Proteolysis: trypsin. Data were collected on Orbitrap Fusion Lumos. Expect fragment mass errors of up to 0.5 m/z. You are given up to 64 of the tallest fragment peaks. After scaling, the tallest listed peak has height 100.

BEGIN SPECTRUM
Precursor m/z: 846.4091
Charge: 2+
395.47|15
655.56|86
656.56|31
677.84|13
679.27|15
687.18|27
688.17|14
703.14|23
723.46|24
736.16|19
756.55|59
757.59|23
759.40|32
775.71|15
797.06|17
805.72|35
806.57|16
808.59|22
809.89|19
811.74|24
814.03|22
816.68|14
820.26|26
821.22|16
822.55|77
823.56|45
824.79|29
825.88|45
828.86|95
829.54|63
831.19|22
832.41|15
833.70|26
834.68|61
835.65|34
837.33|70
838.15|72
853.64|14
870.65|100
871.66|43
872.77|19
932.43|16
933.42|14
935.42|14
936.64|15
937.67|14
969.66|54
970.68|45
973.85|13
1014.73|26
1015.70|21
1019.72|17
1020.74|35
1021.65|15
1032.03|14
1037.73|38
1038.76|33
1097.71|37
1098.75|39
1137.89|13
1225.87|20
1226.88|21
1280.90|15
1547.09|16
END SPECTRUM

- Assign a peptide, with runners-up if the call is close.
  GFDFQQVNTPYTFK
Match probability: 99%
Other possibilities: none in contention

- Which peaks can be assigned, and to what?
  395.47: y3, 655.56: y5, 756.55: y6, 870.65: y7, 969.66: y8, 1097.71: y9, 1225.87: y10, 687.18: y11++, 723.46: b6, 822.55: b7, 936.64: b8, 1037.73: b9, 837.33: prec-H2O++, 656.56: y5 13C, 757.59: y6 13C, 823.56: b7 13C, 871.66: y7 13C

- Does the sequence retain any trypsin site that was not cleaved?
  No, none.